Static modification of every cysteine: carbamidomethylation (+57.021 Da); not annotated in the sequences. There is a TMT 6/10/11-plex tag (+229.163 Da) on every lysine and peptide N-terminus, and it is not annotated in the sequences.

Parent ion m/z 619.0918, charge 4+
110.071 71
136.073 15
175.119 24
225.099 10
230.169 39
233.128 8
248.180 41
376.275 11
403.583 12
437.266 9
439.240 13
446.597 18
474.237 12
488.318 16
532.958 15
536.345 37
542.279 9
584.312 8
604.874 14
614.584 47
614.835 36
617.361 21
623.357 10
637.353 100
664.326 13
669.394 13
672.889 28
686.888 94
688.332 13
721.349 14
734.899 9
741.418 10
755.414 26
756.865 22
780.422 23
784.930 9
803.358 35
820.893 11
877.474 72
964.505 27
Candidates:
1. EDVDDIKVHSPYEISIR [99%]
Calculated mass: 2472.3266 Da | Precursor mass error: +4.6 ppm | Share of listed intensity explained: 71% | Measured neutral mass: 2472.338 Da
Assigned peaks: Imm-H 110.071 | Imm-Y 136.073 | y1 175.119 | internal HS 225.099 | tag ion 230.169 | y7^2 439.240 | b2 474.237 | y4 488.318 | b10^3 532.958 | y9-H2O^2 542.279 | prec-H2O^4 614.584 | prec-NH3^4 614.835 | y5 617.361 | b7^2 637.353 | b8^2 686.888 | b4 688.332 | b9^2 755.414 | y6 780.422 | b5 803.358 | y7 877.474 | y8 964.505

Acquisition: The sample is from Homo sapiens. Conditions of this sample: strain: NCI-H1155; material: cells; health: lung cancer cell line; dose: 1 µM; time: 3 h; extract: IMAC phosphopeptide enrichment; tmt channels: DMSO vehicle, foretinib, cabozantinib (duplicates each). The proteins underwent trypsin digestion. The mass spectrometer was Q Exactive.